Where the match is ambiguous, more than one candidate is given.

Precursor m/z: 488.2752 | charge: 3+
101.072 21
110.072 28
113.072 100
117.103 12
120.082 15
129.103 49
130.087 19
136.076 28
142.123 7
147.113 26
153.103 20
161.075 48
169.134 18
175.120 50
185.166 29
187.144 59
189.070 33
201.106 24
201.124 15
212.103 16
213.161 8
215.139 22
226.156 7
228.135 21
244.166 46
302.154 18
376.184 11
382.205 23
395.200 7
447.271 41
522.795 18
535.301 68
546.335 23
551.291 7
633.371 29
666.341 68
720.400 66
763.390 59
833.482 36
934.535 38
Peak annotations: 101.07 [imm. Q], 161.08 [a(2)], 175.12 [y(1)], 189.07 [b(2)], 302.15 [b(3)], 447.27 [y(4)], 522.80 [y(10)-H2O++], 546.34 [y(5)], 633.37 [y(6)], 720.40 [y(7)], 833.48 [y(8)], 934.54 [y(9)]
Shortlist:
* GMIVQTLSSVGSKR - secure, 99%
Calculated monoisotopic mass: 1461.7973 Da
Cleavages seen: 9 of 13
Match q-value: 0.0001
Taxon: Neurospora crassa

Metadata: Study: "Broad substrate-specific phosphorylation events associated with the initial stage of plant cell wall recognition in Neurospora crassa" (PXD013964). Biological source: Neurospora crassa. Conditions of this sample: strain: FGSC 2489; genotype: wild type; medium: Vogel's salts, pre-grown on 2% sucrose; treatment: cellobiose; dose: 0.5%; time: 2 minute. Cleavage enzyme: trypsin. The instrument in this experiment was Q Exactive.